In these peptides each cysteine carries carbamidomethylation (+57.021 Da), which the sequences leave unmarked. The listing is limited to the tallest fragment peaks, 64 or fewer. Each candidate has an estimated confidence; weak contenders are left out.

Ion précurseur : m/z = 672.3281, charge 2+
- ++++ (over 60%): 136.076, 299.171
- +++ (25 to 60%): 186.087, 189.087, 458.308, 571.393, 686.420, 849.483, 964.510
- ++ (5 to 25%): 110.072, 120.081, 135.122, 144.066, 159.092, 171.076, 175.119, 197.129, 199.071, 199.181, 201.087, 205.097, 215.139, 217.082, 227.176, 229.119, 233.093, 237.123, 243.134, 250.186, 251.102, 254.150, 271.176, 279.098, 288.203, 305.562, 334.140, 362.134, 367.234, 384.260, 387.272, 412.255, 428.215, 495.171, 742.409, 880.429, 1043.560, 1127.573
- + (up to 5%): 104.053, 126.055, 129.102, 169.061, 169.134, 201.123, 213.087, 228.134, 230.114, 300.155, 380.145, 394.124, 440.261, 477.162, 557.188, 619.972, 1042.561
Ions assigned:
- 175.119: y1 +R
- 288.203: y2 +L
- 387.272: y3 +V
- 458.308: y4 +A
- 571.393: y5 +I
- 686.420: y6 +D
- 849.483: y7 +Y
- 964.510: y8 +D
- 1127.573: y9 +Y
- 217.082: b2 +DT
- 380.145: b3 +Y
- 495.171: b4 +D
- 271.176: y2-NH3
- 199.071: b2-H2O
- 362.134: b3-H2O
- 477.162: b4-H2O
- 189.087: a2
- 201.123: internal-DI-CO
- 229.119: internal-DI
- 251.102: internal-YD-CO
- 279.098: internal-YD
- 300.155: internal-DIA
- 394.124: internal-DYD
- 557.188: internal-YDYD
- 136.076: imm. Y
Ranked matches:
1. DTYDYDIAVLR 99%
Mods: none; Intensity explained: 56%; Bond coverage: 9 of 10; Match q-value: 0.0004; Protein's organism: Mus musculus; Order not fixed by the main ion series: D1-T2

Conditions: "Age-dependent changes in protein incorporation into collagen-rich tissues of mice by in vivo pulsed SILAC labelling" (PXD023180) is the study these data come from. The sample material stems from Mus musculus. Experimental condition: treatment: pulsed SILAC heavy lysine diet. The peptides result from digestion with trypsin. Fragmented using HCD.